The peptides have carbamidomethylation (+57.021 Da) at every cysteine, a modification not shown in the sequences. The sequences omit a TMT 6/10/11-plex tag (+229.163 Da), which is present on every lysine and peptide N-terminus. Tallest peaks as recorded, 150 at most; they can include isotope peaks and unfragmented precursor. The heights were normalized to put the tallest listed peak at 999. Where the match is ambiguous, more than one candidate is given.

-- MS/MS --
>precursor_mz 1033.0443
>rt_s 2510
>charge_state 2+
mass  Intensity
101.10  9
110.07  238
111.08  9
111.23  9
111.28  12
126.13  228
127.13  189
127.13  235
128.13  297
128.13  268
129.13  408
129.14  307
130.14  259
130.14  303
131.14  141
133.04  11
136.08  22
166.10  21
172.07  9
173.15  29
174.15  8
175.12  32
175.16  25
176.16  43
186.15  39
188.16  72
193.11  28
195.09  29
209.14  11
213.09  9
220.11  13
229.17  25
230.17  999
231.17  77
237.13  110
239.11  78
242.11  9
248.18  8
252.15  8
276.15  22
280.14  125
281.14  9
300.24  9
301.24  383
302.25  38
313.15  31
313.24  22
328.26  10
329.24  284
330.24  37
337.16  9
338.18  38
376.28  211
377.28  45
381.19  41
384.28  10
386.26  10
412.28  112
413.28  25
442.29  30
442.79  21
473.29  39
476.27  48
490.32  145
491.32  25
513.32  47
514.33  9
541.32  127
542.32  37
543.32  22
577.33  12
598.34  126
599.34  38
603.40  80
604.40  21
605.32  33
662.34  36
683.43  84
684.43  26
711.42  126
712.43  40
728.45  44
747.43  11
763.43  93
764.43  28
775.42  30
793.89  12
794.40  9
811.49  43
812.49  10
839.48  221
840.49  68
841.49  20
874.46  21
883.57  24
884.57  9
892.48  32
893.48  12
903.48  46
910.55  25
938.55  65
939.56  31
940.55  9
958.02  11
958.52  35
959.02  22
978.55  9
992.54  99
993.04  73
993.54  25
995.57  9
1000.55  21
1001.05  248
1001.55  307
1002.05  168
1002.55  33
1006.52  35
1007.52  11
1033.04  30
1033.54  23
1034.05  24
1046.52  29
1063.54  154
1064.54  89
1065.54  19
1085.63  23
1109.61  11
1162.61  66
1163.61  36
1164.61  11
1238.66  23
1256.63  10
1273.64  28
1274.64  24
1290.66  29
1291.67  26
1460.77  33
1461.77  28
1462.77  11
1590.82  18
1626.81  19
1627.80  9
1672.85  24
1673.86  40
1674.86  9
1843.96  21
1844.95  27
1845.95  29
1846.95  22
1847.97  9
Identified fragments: 230.17 -> tag ion; 129.13 -> reporter; 301.24 -> a1; 1001.55 -> prec-CH4SO++ M+1; 129.14 -> reporter; 130.14 -> reporter; 128.13 -> reporter; 329.24 -> b1; 128.13 -> reporter; 130.14 -> reporter; 1001.05 -> prec-CH4SO++; 127.13 -> reporter; 126.13 -> reporter; 839.48 -> b6-CH4SO; 376.28 -> y1; 127.13 -> reporter; 1002.05 -> prec-CH4SO++ M+2; 1063.54 -> y7; 490.32 -> y2; 131.14 -> reporter; 541.32 -> b3-CH4SO; 711.42 -> b5-CH4SO; 598.34 -> b4-CH4SO; 412.28 -> b2-CH4SO; 763.43 -> y4; 1064.54 -> y7 M+1; 603.40 -> y3; 231.17 -> tag ion M+1; 840.49 -> b6-CH4SO M+1; 1162.61 -> y8; 938.55 -> b7-CH4SO; 476.27 -> b2; 903.48 -> b6; 377.28 -> y1 M+1; 712.43 -> b5-CH4SO M+1; 1673.86 -> y13-CH4SO M+1; 473.29 -> y2-NH3; 599.34 -> b4-CH4SO M+1; 302.25 -> a1 M+1; 542.32 -> b3-CH4SO M+1; 330.24 -> b1 M+1; 1163.61 -> y8 M+1; 662.34 -> b4; 1006.52 -> y6; 1460.77 -> y11; 605.32 -> b3; 1002.55 -> prec-CH4SO++ M+3; 892.48 -> y5; 939.56 -> b7-CH4SO M+1; 1033.04 -> prec++; 775.42 -> b5; 1046.52 -> y7-NH3; 1290.66 -> y9; 764.43 -> y4 M+1; 1461.77 -> y11 M+1; 1273.64 -> y9-NH3; 1291.67 -> y9 M+1; 491.32 -> y2 M+1; 413.28 -> b2-CH4SO M+1; 1672.85 -> y13-CH4SO; 1274.64 -> y9-NH3 M+1; 1034.05 -> prec++ M+2; 1033.54 -> prec++ M+1; 1238.66 -> b10-CH4SO; 604.40 -> y3 M+1; 874.46 -> y5-H2O; 841.49 -> b6-CH4SO M+2; 1065.54 -> y7 M+2; 577.33 -> a3; 893.48 -> y5 M+1; 1164.61 -> y8 M+2; 747.43 -> a5; 133.04 -> immonium C(cam); 1007.52 -> y6 M+1; 1109.61 -> b9-CH4SO; 1462.77 -> y11 M+2; 995.57 -> b8-CH4SO; 1674.86 -> y13-CH4SO M+2; 940.55 -> b7-CH4SO M+2
Hits:
1. VM(+15.99)EGLQVGNECLNK [confident, 99%]
Mods: oxidation on M2
Formula: C81[13C]8H151N21[15N]2O28S2
Monoisotopic mass: 2064.0749 Da
Cleavages seen: 13 of 13
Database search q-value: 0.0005
Source protein: Charged multivesicular body protein 6 (Chmp6, P0C0A3)
Protein's organism: Mus musculus
Residues whose order the peaks leave open: none

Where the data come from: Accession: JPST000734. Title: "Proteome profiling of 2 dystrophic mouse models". Sample from Mus musculus. Conditions of this sample: strain: C57BL/6 background; material: tibialis anterior muscle; health: mixed: healthy and Duchenne muscular dystrophy models; multiplexed genotypes: wild type, mdx, mdx52 (3 mice each); fraction: IEF fraction 49. Peptides were generated by digestion with trypsin. The mass spectrometer used was Q Exactive, with HCD as the fragmentation method.